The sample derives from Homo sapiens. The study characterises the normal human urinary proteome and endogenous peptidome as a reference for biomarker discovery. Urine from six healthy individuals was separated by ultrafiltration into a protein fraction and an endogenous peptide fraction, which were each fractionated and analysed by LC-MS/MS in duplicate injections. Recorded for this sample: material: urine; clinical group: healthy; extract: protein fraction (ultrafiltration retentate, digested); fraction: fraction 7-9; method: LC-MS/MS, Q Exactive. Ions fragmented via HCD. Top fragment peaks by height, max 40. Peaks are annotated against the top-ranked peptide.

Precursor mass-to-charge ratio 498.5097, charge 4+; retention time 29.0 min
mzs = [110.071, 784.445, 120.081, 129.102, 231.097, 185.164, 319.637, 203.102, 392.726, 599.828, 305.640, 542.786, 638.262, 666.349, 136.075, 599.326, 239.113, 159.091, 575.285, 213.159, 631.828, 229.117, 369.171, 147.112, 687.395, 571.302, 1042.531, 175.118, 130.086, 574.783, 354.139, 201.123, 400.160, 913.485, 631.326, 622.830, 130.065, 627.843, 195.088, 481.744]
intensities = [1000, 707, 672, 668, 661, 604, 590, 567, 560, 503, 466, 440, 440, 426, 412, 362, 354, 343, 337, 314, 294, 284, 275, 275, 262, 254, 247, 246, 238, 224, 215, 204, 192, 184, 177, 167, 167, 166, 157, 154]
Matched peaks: 110.071 [Imm-H]; 120.081 [Imm-F]; 129.102 [y1-H2O]; 130.086 [y1-NH3]; 147.112 [y1]; 159.091 [Imm-W]; 185.164 [int VI-CO]; 201.123 [int VE-CO]; 213.159 [int VI]; 229.117 [int VE]; 239.113 [b2]; 319.637 [b5²⁺]; 354.139 [b3]; 369.171 [b6²⁺]; 392.726 [y6²⁺]; 400.160 [int HDF]; 571.302 [y9²⁺]; 627.843 [y10²⁺]; 638.262 [b5]; 687.395 [y5]; 784.445 [y6]; 913.485 [y7]; 1042.531 [y8]
Best candidate: THDFHVIVEEPPRWTK (99%)
Chemical formula: C92H135N25O25; Precursor mass error: +1.8 ppm; Explained intensity: 61%; Bond coverage: 10 of 15; From protein: Neural cell adhesion molecule L1-like protein (CHL1, O00533); Location: 320-335; Organism: Homo sapiens; Order taken from the database: T1-H2, F4-H5, P12-T15